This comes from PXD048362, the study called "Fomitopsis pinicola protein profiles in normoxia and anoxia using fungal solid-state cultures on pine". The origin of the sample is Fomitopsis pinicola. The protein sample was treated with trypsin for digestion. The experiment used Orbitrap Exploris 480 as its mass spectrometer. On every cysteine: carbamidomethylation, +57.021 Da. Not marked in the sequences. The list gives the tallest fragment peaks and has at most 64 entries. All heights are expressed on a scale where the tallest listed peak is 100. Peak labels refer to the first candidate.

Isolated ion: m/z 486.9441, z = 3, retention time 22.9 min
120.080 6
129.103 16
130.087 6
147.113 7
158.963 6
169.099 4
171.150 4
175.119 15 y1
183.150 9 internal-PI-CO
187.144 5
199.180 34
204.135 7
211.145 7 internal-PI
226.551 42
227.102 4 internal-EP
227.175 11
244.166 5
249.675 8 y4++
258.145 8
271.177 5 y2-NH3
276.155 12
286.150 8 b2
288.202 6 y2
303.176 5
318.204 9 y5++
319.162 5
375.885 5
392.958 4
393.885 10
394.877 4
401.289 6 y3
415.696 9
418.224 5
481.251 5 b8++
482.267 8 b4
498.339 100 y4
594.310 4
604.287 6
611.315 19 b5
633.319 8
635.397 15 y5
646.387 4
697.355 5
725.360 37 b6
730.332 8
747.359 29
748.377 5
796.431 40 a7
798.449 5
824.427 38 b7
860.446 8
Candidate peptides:
- REPVENVHPIIR (confidence 99%)
Formula: C64H107N21O18
Precursor error: +0.1 ppm
Explained intensity: 53%
Residues whose order the peaks leave open: R1-E2, P3-V4
Likely interfering peptide: LLNTNVDGK [z=2] - 147.113 y1, 204.135 y2, 227.175 b2, 319.162 y3, 633.319 y6, 747.359 y7, 860.446 y8